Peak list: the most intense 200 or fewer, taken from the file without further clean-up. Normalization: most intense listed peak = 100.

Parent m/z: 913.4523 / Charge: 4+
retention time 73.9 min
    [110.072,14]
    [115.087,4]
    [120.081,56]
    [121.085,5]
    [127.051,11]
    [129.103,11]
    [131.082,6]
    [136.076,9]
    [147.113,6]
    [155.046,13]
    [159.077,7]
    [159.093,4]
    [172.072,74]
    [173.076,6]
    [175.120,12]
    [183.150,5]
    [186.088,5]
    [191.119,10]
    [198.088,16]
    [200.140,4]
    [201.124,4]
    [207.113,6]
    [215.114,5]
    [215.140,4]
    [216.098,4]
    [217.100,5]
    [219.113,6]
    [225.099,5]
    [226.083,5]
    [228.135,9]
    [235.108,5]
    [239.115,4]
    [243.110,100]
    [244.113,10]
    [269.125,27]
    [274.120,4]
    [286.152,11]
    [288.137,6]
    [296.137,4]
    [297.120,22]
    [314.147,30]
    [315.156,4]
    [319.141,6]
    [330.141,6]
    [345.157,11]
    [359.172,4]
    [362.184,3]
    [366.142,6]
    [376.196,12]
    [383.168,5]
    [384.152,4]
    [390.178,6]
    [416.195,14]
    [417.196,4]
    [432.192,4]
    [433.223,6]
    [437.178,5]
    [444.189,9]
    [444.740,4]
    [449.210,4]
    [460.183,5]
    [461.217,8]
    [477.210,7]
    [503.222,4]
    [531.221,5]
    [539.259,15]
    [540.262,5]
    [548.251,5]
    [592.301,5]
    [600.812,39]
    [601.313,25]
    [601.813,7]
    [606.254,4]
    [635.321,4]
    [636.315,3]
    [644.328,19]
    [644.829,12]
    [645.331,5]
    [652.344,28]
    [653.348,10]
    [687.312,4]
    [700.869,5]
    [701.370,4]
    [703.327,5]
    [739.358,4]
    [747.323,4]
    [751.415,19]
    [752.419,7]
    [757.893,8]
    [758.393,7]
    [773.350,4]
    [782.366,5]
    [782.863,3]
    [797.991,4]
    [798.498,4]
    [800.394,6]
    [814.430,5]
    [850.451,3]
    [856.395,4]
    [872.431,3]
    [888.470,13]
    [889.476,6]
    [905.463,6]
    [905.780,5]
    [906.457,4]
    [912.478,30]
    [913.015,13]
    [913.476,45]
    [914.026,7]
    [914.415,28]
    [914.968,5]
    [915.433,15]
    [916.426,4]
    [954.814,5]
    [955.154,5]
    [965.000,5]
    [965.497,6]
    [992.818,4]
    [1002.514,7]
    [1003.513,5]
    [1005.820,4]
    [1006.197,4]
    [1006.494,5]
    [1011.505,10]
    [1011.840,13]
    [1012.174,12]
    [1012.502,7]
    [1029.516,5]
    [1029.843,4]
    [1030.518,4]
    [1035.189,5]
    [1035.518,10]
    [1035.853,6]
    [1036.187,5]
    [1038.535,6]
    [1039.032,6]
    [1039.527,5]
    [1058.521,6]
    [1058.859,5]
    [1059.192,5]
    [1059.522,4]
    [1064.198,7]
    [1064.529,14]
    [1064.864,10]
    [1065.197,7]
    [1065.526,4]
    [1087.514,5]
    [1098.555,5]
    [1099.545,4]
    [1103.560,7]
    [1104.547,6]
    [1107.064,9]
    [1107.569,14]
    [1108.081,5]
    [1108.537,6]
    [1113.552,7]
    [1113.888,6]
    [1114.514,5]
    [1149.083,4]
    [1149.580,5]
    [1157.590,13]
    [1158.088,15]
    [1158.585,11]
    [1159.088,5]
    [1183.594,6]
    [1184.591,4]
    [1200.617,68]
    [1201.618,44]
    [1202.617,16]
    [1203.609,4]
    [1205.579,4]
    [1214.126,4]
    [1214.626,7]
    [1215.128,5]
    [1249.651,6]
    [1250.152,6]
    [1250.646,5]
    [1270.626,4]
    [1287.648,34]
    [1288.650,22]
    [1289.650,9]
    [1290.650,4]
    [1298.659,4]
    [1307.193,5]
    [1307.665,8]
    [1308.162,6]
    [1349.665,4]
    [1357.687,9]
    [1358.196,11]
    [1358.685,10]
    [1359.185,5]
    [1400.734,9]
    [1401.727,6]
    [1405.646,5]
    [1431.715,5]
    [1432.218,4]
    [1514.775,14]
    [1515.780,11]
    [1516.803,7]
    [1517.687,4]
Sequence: GNAAFSAGNFTDAITHFTEAINLSPTNHVLYSNR
Certainty: 90%
Elemental formula: C161H240N46O52 | Calculated mass: 3649.7550 Da | Intensity explained: 71% | Bond coverage: 26 of 33 | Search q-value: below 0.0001 | Neutral mass: 3649.780 Da | Order not shown by the fragments: G1-N2, G8-F10, T11-D12, T18-A20, S32-N33
Explained peaks: 175.120 = y1 | 376.196 = y3 | 539.259 = y4 | 652.344 = y5 | 751.415 = y6 | 888.470 = y7 | 444.740 = y7++ | 1002.514 = y8 | 1103.560 = y9 | 1200.617 = y10 | 600.812 = y10++ | 1287.648 = y11 | 644.328 = y11++ | 1400.734 = y12 | 700.869 = y12++ | 1514.775 = y13 | 757.893 = y13++ | 814.430 = y14++ | 965.000 = y17++ | 1038.535 = y18++ | 1107.064 = y19++ | 1157.590 = y20++ | 1214.126 = y21++ | 1249.651 = y22++ | 1357.687 = y24++ | 905.463 = y24+++ | 1011.505 = y27+++ | 1035.189 = y28+++ | 1064.198 = y29+++ | 172.072 = b2 | 243.110 = b3 | 314.147 = b4 | 461.217 = b5 | 548.251 = b6 | 359.172 = y3-NH3 | 635.321 = y5-NH3 | 1183.594 = y10-NH3 | 592.301 = y10-NH3++ | 1270.626 = y11-NH3 | 1098.555 = y19-NH3++ | 1149.083 = y20-NH3++ | 1298.659 = y23-NH3++ | 155.046 = b2-NH3 | 225.099 = b3-H2O | 226.083 = b3-NH3 | 296.137 = b4-H2O | 297.120 = b4-NH3 | 444.189 = b5-NH3 | 531.221 = b6-NH3 | 215.114 = a3 | 286.152 = a4 | 433.223 = a5 | 131.082 = SA-CO internal | 159.077 = SA internal | 186.088 = NA internal | 191.119 = AF-CO internal | 198.088 = TN-H2O internal | 200.140 = IN-CO internal | 201.124 = LS internal | 207.113 = FS-CO internal | 215.140 = IT internal | 216.098 = TN internal | 217.100 = FS-H2O internal | 219.113 = AF internal | 228.135 = IN internal | 235.108 = FS internal | 239.115 = TH internal | 319.141 = GNF internal | 330.141 = SAGN internal | 390.178 = AGNF internal | 110.072 = immonium H | 120.081 = immonium F | 136.076 = immonium Y | 121.085 = immonium F 13C | 173.076 = b2 13C | 244.113 = b3 13C | 540.262 = y4 13C | 601.313 = y10++ 13C | 601.813 = y10++ 13C2 | 644.829 = y11++ 13C | 645.331 = y11++ 13C2 | 653.348 = y5 13C | 701.370 = y12++ 13C | 752.419 = y6 13C | 758.393 = y13++ 13C | 889.476 = y7 13C | 965.497 = y17++ 13C | 1003.513 = y8 13C | 1011.840 = y27+++ 13C | 1012.174 = y27+++ 13C2 | 1012.502 = y27+++ 13C3 | 1035.518 = y28+++ 13C | 1035.853 = y28+++ 13C2 | 1036.187 = y28+++ 13C3 | 1039.032 = y18++ 13C | 1039.527 = y18++ 13C2 | 1064.529 = y29+++ 13C | 1064.864 = y29+++ 13C2 | 1065.197 = y29+++ 13C3 | 1107.569 = y19++ 13C | 1149.580 = y20-NH3++ 13C | 1158.088 = y20++ 13C | 1158.585 = y20++ 13C2 | 1159.088 = y20++ 13C3 | 1184.591 = y10-NH3 13C | 1201.618 = y10 13C | 1202.617 = y10 13C2 | 1214.626 = y21++ 13C | 1215.128 = y21++ 13C2 | 1250.152 = y22++ 13C | 1250.646 = y22++ 13C2 | 1288.650 = y11 13C | 1289.650 = y11 13C2 | 1290.650 = y11 13C3 | 1358.196 = y24++ 13C | 1401.727 = y12 13C | 1515.780 = y13 13C

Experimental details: The digestion used trypsin. MS/MS fragmentation: HCD.